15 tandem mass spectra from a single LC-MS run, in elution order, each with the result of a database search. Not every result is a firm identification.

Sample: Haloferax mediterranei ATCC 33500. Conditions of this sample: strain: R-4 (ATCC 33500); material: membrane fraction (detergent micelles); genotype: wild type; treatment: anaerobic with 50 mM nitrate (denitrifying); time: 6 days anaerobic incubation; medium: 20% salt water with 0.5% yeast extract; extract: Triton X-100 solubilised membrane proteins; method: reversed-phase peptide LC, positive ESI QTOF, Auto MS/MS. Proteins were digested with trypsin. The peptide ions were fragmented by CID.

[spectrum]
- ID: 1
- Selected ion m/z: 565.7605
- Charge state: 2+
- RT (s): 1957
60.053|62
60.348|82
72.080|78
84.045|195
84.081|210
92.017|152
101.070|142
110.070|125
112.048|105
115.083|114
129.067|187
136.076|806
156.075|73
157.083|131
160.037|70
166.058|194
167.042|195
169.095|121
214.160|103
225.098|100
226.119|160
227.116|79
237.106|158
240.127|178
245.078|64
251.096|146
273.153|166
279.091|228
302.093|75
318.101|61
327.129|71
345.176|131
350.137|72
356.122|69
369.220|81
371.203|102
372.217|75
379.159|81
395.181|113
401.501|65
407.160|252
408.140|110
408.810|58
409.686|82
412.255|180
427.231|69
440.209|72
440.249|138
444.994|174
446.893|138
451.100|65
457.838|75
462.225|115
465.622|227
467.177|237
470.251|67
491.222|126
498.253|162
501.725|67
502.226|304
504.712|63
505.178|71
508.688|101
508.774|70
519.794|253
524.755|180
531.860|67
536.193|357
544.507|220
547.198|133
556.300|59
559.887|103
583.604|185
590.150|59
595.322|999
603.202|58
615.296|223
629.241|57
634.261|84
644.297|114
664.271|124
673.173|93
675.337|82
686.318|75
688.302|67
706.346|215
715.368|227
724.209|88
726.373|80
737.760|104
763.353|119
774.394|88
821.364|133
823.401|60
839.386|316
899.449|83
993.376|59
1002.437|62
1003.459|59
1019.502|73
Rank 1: GAYDEPASIAH (99%)
Peak identities: imm. E-H2O (84.045); a2 (101.070); imm. H (110.070); b2 (129.067); imm. Y (136.076); y1 (156.075); y2 (227.116); internal AYD (350.137); a4 (379.159); b4 (407.160); internal YDE (408.140); y4 (427.231); internal PASIA (440.249); y9++ (501.725); b5 (536.193); y6 (595.322); y7-H2O (706.346); y8-H2O (821.364); y8 (839.386); y9 (1002.437)

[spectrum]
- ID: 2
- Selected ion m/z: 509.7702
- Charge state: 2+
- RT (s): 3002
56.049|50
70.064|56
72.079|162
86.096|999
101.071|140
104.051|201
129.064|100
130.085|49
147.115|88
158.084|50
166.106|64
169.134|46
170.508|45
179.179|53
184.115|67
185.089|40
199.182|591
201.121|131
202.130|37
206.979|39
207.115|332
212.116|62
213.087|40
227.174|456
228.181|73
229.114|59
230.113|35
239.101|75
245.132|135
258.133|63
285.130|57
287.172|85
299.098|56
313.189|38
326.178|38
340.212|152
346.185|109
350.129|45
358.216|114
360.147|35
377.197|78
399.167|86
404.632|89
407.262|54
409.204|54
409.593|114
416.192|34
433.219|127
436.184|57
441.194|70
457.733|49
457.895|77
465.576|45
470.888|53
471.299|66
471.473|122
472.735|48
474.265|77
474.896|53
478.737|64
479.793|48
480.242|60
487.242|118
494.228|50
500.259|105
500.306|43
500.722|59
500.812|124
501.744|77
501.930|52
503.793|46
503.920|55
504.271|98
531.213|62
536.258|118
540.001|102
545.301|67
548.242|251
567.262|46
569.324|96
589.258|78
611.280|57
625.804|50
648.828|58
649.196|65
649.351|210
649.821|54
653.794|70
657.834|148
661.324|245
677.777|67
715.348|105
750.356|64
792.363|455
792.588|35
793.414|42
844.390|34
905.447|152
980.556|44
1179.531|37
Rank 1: LLMLDSNGR (99%)
Peak identities: imm. L/I (86.096); imm. M (104.051); a2 (199.182); b2 (227.174); b3-H2O (340.212); y3 (346.185); b3 (358.216); y4-NH3 (416.192); y4 (433.219); b4 (471.299); y5-NH3 (531.213); y5 (548.242); y6 (661.324); y7 (792.363); y8 (905.447)

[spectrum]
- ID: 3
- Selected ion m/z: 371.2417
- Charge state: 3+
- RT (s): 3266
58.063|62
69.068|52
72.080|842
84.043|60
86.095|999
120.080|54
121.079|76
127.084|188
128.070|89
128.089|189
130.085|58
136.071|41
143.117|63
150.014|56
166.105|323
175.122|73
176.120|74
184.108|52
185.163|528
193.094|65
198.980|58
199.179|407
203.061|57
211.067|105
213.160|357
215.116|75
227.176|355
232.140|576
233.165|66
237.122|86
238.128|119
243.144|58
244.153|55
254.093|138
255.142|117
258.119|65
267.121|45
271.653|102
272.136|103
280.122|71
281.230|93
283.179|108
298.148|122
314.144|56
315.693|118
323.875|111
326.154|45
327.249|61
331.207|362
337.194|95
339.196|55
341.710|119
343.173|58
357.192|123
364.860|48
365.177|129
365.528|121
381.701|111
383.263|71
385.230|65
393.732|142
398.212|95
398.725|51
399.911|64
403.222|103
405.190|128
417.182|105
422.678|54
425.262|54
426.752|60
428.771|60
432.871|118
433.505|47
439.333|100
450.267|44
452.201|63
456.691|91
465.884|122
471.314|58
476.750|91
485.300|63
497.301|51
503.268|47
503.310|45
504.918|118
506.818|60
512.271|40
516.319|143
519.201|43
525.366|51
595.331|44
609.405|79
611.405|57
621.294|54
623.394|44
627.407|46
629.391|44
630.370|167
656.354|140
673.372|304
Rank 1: VLIIGGGK[Carbamyl]VGR (60%)
Peak identities: imm. V (72.080); imm. L/I (86.095); y3++ (166.105); y1 (175.122); a2 (185.163); internal LI-CO (199.179); b2 (213.160); y2-NH3 (215.116); internal LI (227.176); y2 (232.140); y4-NH3++ (243.144); y5-NH3++ (271.653); y3 (331.207); y7++ (337.194); internal GGGK[Carbamyl] (343.173); y8++ (393.732); b4 (439.333); y9++ (450.267); y10++ (506.818); y7-NH3 (656.354); y7 (673.372)

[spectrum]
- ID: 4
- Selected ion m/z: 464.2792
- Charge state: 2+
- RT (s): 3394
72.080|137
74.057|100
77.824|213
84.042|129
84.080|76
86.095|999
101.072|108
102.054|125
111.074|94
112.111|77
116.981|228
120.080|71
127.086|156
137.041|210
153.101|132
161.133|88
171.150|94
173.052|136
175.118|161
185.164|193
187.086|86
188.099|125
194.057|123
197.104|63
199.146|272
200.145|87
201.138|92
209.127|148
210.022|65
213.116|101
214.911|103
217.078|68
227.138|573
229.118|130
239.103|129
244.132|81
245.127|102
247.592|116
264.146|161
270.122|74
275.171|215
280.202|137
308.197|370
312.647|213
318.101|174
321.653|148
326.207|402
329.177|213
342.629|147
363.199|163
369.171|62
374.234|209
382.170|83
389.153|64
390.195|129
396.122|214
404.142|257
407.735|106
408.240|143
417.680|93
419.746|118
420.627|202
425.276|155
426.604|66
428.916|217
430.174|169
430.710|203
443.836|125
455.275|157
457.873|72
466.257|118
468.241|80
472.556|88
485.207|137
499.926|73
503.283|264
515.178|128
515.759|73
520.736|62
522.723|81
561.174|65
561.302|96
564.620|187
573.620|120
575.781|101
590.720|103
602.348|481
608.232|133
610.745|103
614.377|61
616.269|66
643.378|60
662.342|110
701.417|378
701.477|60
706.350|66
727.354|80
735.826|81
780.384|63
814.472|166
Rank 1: no peptide assigned

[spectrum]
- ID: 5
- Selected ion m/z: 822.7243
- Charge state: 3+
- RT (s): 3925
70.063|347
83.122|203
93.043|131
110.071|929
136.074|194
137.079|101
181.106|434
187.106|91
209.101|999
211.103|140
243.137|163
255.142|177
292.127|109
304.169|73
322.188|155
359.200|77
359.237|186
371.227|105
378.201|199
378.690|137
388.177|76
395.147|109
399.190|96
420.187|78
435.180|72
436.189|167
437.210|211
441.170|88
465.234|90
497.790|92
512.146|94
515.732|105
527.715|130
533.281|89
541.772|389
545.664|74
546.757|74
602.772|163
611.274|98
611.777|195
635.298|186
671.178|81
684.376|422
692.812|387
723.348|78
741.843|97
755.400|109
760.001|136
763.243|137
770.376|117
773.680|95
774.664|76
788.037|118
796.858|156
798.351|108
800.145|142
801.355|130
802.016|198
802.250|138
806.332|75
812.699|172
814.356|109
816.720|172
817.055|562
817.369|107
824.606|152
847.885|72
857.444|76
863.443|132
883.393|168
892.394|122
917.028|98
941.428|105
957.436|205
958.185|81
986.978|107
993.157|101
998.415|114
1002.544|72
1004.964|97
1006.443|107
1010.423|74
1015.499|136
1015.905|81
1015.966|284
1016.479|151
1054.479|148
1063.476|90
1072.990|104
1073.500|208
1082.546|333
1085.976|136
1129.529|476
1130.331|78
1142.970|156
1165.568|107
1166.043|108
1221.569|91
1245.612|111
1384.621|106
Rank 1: no confident match

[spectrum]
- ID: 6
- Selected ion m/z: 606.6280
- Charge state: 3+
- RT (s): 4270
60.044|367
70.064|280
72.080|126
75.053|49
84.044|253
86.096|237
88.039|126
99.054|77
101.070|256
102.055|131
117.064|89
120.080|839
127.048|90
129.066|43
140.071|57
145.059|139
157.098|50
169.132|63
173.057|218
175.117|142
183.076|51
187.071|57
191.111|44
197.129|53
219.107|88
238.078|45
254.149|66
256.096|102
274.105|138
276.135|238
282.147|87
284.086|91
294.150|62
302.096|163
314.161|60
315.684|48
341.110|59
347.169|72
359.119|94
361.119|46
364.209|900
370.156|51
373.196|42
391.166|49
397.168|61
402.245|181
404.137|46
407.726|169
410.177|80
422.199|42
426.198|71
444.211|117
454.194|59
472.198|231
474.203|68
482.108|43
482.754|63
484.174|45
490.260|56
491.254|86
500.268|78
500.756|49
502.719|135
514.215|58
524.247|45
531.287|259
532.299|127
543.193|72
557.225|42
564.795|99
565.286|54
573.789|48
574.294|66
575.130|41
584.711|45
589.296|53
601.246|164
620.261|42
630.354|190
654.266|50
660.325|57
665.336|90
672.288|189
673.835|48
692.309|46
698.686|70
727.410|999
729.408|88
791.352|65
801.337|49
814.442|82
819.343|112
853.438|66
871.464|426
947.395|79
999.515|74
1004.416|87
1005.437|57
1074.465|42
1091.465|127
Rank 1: N[Deamidated]GEGIEAFQGSPVENLR (99%)
Peak identities: imm. S (60.044); imm. P (70.064); imm. V (72.080); imm. E-H2O (84.044); imm. L/I (86.096); a1 (88.039); imm. Q (101.070); imm. E (102.055); imm. F (120.080); a2 (145.059); internal PV-CO (169.132); b2 (173.057); y1 (175.117); internal GE (187.071); internal PV (197.129); a3 (274.105); internal FQ (276.135); b3-H2O (284.086); b3 (302.096); y5++ (315.684); b4-H2O (341.110); internal AFQ (347.169); b4 (359.119); y6++ (364.209); y3 (402.245); y7++ (407.726); a5 (444.211); b5-H2O (454.194); b5 (472.198); y9-H2O++ (491.254); y9++ (500.268); y4 (531.287); y10-H2O++ (564.795); y10-NH3++ (565.286); y10++ (573.789); y10++ 13C (574.294); b6 (601.246); y5 (630.354); b7-H2O (654.266); y12-NH3++ (665.336); b7 (672.288); y12++ (673.835); y6 (727.410); a8 (791.352); b8-H2O (801.337); y7 (814.442); b8 (819.343); y8-H2O (853.438); y8 (871.464); b9 (947.395); y9 (999.515); b10 (1004.416); b11 (1091.465)

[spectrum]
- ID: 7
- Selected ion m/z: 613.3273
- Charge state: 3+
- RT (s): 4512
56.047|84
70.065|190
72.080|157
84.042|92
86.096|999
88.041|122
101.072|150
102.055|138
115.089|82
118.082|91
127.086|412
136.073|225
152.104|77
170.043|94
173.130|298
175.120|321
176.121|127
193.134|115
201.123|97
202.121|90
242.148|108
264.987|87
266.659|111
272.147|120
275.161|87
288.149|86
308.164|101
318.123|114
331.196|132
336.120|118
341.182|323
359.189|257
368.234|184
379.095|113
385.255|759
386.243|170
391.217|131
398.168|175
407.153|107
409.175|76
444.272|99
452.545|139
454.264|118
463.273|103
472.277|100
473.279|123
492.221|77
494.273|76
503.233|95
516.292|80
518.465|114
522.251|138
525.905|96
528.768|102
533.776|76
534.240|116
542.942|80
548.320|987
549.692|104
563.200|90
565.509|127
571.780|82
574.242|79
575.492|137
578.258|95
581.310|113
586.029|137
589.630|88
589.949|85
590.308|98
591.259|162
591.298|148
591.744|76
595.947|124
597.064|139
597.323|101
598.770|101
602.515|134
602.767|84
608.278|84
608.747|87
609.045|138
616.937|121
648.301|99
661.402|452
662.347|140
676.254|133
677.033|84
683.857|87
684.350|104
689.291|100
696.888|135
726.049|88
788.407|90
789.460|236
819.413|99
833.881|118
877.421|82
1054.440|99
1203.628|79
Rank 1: LSSAIYGDAK[Carbamyl]QIYPLR (90%)
Peak identities: imm. P (70.065); imm. L/I (86.096); imm. Q (101.072); imm. Y (136.073); a2 (173.130); y1 (175.120); y3++ (193.134); b2 (201.123); a4 (331.196); internal YGD (336.120); b4-H2O (341.182); b4 (359.189); y3-NH3 (368.234); y3 (385.255); internal YGDA (407.153); b5-H2O (454.264); b5 (472.277); y4 (548.320); y5 (661.402); y11++ (683.857); y6 (789.460)

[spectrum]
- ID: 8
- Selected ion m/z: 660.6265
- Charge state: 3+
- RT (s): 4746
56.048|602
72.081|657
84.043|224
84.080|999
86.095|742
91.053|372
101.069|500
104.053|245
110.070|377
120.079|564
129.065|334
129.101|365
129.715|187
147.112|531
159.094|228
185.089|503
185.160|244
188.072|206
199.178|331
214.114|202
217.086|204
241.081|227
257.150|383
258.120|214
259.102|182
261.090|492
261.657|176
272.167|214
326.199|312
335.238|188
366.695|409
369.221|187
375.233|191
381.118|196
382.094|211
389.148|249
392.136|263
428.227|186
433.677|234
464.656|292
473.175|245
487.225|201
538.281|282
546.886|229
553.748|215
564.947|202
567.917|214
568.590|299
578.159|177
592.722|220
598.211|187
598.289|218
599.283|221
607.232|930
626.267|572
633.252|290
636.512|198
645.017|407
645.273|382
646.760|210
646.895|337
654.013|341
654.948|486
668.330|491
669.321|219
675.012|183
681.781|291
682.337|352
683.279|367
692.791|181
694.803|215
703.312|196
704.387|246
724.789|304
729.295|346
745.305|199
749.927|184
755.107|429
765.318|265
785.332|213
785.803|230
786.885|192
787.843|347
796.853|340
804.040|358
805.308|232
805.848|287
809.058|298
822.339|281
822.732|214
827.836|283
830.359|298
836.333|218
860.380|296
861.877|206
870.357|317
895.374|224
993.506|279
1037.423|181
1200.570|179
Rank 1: no confident match

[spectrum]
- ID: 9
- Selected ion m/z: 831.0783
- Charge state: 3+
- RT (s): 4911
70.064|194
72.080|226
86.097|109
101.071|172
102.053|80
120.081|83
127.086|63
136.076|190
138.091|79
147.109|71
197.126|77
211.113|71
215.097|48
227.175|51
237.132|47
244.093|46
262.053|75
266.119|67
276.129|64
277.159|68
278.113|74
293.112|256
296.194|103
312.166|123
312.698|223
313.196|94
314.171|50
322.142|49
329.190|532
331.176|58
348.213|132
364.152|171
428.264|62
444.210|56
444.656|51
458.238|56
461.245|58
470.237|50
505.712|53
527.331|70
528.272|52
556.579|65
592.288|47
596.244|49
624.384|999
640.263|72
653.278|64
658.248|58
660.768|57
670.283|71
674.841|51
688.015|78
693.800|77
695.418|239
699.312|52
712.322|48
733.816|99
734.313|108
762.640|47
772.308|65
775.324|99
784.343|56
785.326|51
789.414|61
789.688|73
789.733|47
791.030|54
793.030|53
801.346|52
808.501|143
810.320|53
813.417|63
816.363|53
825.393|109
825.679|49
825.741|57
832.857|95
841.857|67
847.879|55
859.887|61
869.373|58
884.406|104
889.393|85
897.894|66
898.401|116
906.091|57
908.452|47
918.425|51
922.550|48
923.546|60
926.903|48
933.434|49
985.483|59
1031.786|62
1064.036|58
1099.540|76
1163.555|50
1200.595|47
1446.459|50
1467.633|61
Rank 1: YEAFEAVHDEFQTNLAPVVPGR via the M+2 peak (65%); else YEAFEAVHDEFQTN[Deamidated]LAPVVPGR via the M+1 peak (25%); else YEAFEAVHDEFQ[Deamidated]TNLAPVVPGR via the M+1 peak (5%)
The extra dalton could be deamidation or an isotope peak.
Peak identities for the leading candidate: imm. P (70.064); imm. V (72.080); imm. L/I (86.097); imm. Q (101.071); imm. F (120.081); imm. Y (136.076); b2 (293.112); y3-NH3 (312.166); y6++ (312.698); y3 (329.190); y7++ (348.213); b3 (364.152); y4 (428.264); y5 (527.331); b10++ (596.244); y6 (624.384); b5 (640.263); b11-H2O++ (660.768); y7 (695.418); b12++ (733.816); b12++ 13C (734.313); b13-H2O++ (775.324); b13++ (784.343); y8 (808.501); b14-NH3++ (832.857); b15-NH3++ (889.393); b15++ (897.894); b15++ 13C (898.401); y9 (922.550); y9 13C (923.546); b16++ (933.434); y21++ (1163.555)

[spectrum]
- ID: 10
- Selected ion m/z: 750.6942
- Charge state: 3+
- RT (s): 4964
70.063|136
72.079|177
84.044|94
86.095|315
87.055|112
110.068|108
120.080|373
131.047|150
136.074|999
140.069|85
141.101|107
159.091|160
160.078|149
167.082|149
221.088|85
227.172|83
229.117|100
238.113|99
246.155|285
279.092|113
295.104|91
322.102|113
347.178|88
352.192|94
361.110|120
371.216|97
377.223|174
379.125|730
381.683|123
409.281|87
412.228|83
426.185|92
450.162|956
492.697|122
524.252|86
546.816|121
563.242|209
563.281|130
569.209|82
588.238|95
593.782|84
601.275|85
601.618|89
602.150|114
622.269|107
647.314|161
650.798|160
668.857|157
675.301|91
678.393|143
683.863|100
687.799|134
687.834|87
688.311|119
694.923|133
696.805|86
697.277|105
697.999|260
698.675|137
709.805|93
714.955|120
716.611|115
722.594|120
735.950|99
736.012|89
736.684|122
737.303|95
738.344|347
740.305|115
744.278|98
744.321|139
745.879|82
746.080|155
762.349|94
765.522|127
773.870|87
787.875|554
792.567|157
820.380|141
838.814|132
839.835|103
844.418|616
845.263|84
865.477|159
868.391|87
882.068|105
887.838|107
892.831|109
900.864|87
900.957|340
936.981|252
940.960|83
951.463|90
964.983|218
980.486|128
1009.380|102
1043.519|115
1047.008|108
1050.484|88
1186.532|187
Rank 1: [Carbamyl]-DYGALIVTTSHGVMSHYEAR (35%)
Peak identities: imm. V (72.079); imm. E-H2O (84.044); imm. L/I (86.095); a1 (131.047); imm. Y (136.074); y2 (246.155); b2 (322.102); b3-H2O (361.110); b3 (379.125); y6++ (381.683); b4 (450.162); b5 (563.242); y10++ (593.782); y13++ (738.344); y6 (762.349); y14++ (787.875); y15++ (844.418); y16++ (900.957); y18++ (964.983); y10 (1186.532)

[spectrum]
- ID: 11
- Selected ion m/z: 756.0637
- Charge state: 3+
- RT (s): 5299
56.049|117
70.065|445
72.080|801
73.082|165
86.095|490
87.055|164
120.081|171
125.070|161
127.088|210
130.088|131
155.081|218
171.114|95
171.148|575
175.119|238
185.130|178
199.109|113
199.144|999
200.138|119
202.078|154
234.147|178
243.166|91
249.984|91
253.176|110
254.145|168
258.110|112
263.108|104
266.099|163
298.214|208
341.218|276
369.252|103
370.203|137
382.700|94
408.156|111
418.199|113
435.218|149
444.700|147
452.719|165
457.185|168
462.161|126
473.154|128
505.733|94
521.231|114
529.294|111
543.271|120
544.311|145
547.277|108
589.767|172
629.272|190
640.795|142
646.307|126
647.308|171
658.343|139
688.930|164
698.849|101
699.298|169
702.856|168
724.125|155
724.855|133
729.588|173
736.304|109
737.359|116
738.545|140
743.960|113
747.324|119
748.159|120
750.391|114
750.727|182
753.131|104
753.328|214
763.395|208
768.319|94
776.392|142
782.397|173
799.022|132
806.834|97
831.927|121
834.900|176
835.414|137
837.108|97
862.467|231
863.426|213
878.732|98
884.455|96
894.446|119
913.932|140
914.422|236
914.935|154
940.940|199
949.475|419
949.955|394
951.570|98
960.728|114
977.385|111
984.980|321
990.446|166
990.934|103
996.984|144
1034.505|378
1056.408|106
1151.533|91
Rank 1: VVVAATGDDDVNLLVSQLSNSK plus a sodium ion in place of a proton (+21.982 Da), site not determined (40%)
Peak identities: imm. V (72.080); imm. V 13C (73.082); imm. L/I (86.095); imm. N (87.055); y1-NH3 (130.088); a2 (171.148); b2 (199.144); y2 (234.147); b3 (298.214); internal NLL (341.218); b4 (369.252); y4-NH3 (418.199); y4 (435.218); y6-H2O (658.343); parent-NH3+++ (750.391); parent-NH3+++ 13C (750.727); y7 (763.395); y15++ (834.900); y8 (862.467); y16++ (863.426); y17++ (913.932); y18-NH3++ (940.940); y18++ (949.475); y19++ (984.980); y20++ (1034.505)

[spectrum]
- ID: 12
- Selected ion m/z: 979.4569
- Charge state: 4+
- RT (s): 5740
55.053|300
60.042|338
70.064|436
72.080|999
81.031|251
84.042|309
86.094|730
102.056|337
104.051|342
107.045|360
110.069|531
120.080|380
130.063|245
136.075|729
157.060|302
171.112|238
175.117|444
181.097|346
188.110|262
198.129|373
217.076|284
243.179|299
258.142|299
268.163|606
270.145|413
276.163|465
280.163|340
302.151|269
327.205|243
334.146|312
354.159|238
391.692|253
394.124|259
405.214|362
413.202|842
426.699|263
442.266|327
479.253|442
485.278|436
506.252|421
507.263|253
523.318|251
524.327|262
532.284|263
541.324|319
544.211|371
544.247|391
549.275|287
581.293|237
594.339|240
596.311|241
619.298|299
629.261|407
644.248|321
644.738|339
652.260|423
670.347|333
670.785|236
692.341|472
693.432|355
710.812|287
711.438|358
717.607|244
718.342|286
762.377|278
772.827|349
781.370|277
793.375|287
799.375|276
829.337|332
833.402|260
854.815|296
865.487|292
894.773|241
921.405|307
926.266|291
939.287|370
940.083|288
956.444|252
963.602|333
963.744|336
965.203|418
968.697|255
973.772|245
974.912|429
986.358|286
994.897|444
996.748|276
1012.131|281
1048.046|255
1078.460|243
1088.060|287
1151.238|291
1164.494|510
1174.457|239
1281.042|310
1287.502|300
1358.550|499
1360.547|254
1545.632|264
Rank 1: ATLAALGLSDGDQSGEVELEPSVESVAYDDSDWTETR via the M+2 peak (90%)
Peak identities: imm. P (70.064); imm. V (72.080); imm. L/I (86.094); imm. Y (136.075); y1 (175.117); internal GLS (258.142); b3-H2O (268.163); y2 (276.163); internal YDD (394.124); y3 (405.214); internal EPSV (413.202); y4 (506.252); b6-H2O (523.318); b6 (541.324); y10++ (644.248); y11-H2O++ (670.785); y5 (692.341); b8-H2O (693.432); b8 (711.438); y13++ (772.827); y16-H2O++ (921.405); y20++ (1164.494); y10 (1287.502); y11 (1358.550)

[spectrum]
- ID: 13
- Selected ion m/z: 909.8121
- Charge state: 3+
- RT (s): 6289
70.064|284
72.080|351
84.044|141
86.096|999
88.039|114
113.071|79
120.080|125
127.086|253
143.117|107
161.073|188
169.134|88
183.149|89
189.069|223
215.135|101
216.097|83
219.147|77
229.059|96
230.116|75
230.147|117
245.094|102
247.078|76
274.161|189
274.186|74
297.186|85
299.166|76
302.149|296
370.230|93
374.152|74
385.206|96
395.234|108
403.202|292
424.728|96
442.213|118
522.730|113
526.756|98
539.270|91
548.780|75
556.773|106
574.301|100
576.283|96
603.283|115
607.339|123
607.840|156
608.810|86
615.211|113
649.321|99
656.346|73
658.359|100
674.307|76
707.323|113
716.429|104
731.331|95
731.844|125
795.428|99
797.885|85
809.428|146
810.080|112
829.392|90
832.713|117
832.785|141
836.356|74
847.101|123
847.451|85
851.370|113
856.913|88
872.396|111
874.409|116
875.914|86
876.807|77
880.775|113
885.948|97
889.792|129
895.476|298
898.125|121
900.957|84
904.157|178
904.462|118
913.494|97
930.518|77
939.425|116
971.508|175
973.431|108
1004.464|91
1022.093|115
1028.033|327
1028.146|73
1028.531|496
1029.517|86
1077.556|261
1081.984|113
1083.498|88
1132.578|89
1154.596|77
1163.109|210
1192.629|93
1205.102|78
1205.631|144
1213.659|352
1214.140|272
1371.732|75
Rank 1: GMITK[Carbamyl]VNDFVAHGTPSVDVVETLVR (40%)
Peak identities: imm. P (70.064); imm. V (72.080); imm. E-H2O (84.044); imm. L/I (86.096); imm. D (88.039); imm. F (120.080); a2 (161.073); b2 (189.069); a3 (274.161); y2 (274.186); b3 (302.149); b7-H2O++ (385.206); b4 (403.202); b5 (574.301); y11++ (607.339); y11++ 13C (607.840); b6-NH3 (656.346); y6 (716.429); b15-NH3++ (797.885); y22+++ (809.428); y17++ (913.494); y8 (930.518); y19++ (1028.033); y19++ 13C (1028.531); y20++ (1077.556); y21-NH3++ (1154.596); y21++ (1163.109); y22-NH3++ (1205.102); y11 (1213.659); y13 (1371.732)

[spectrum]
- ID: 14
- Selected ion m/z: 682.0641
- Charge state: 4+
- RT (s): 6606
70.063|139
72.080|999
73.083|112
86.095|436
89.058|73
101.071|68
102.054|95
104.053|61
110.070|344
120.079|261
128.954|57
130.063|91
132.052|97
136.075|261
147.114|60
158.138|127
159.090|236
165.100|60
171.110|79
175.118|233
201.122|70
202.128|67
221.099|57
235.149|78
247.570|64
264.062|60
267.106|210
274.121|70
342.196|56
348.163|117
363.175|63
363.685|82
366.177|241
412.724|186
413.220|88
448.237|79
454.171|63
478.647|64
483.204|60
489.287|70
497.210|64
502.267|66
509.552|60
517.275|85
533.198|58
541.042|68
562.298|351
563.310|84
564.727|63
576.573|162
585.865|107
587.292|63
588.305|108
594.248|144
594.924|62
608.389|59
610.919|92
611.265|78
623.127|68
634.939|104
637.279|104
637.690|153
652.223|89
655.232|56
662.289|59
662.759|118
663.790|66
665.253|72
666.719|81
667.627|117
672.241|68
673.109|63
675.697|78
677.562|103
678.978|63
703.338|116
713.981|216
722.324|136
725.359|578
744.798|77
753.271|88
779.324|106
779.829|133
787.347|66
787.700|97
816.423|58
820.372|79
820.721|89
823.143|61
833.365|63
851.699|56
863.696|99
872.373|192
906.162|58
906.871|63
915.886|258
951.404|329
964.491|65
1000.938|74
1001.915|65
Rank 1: HEVPVYVASWMTGVADELDANVER with a calcium ion in place of two protons (+37.947 Da) (unlocalised) (90%)
Peak identities: imm. P (70.063); imm. V (72.080); imm. V 13C (73.083); imm. L/I (86.095); imm. E (102.054); imm. M (104.053); imm. H (110.070); imm. Y (136.075); imm. W (159.090); y1 (175.118); b2 (267.106); internal SW (274.121); b3-H2O (348.163); b3 (366.177); b7++ (412.724); b8++ (448.237); y4 (517.275); b5 (562.298); y5 (588.305); parent-H2O++++ (677.562); y6 (703.338); b6 (725.359); y14++ (779.324); y14++ 13C (779.829); y7 (816.423); y15++ (872.373); y16-H2O++ (906.871); y16++ (915.886); y17++ (951.404); b9-H2O (964.491); y18++ (1000.938)

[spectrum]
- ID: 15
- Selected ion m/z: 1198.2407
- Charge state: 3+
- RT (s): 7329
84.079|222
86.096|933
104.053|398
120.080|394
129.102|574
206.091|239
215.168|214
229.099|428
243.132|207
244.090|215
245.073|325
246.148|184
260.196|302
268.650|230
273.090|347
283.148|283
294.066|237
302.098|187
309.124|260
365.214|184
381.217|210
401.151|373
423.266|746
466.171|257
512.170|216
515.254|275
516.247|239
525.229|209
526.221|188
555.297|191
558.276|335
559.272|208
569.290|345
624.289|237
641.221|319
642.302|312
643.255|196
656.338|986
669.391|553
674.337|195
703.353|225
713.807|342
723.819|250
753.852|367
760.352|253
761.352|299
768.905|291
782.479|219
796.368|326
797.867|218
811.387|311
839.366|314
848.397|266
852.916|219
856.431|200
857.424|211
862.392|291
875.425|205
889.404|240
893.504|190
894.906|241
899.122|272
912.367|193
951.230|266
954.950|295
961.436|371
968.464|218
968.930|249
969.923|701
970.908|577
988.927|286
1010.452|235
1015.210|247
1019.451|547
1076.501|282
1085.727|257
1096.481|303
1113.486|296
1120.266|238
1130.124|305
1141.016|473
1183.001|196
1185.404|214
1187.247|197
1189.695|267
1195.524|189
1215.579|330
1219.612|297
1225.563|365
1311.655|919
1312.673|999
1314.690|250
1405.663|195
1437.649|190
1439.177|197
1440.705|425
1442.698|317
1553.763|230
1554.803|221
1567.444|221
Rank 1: EDQGLVSNPSHQIDAMTDVLEPMGDEIFVYLK via the M+2 peak (90%)
Peak identities: imm. L/I (86.096); imm. M (104.053); imm. F (120.080); y1-H2O (129.102); b2 (245.073); y2 (260.196); internal GDE (302.098); y3 (423.266); b5-H2O (525.229); b5-NH3 (526.221); b6-H2O (624.289); b6 (642.302); y11++ (656.338); y5 (669.391); y6 (782.479); b15++ (796.368); y15-H2O++ (875.425); y7-H2O (893.504); b18++ (969.923); b10-NH3 (1010.452); b19++ (1019.451); y11 (1311.655); b13 (1405.663); y12 (1440.705); y13 (1553.763)